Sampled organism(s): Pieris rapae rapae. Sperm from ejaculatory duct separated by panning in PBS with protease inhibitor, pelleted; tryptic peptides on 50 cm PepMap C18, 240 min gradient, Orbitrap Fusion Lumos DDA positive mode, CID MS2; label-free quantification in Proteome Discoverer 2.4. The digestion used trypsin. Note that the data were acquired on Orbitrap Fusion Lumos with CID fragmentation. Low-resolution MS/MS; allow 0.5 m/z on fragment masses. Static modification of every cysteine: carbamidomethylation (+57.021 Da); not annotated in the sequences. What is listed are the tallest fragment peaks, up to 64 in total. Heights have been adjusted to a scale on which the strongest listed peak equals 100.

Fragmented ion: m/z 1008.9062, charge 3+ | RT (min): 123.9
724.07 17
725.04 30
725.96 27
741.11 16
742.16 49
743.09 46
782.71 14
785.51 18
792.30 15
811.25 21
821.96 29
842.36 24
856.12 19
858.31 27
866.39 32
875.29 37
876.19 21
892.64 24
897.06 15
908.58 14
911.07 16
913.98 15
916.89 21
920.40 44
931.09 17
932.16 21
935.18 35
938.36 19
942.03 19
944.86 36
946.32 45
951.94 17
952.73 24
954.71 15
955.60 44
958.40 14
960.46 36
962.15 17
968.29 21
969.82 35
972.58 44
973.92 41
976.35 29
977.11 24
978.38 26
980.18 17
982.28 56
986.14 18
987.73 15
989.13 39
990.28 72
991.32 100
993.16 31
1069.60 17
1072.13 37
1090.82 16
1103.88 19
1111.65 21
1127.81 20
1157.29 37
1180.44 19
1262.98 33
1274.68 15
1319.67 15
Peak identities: y7 = 785.51, y8 +G = 842.36, y9 +L = 955.60, y11 +GG = 1069.60, y19^2+ = 920.40, y23^2+ = 1157.29, b26^2+ = 1262.98, b9-H2O = 908.58
Potential peptides: {"IVPTDSVITFLGWGSVLGIGGLGGQVLLQK": "90%"}
Mods: none
Elemental formula: C141H230N34O39
Backbone bonds with an ion: 7 of 29
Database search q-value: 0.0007
Protein: Peptidase S1 domain-containing protein (PMACD_LOCUS8947, A0A821THI7)
Position in protein: 198-227
Observed mass: 3023.697 Da
Residues the ladder does not order: I1-V7, I8-L11, G12-I19, G24-V26, L27-K30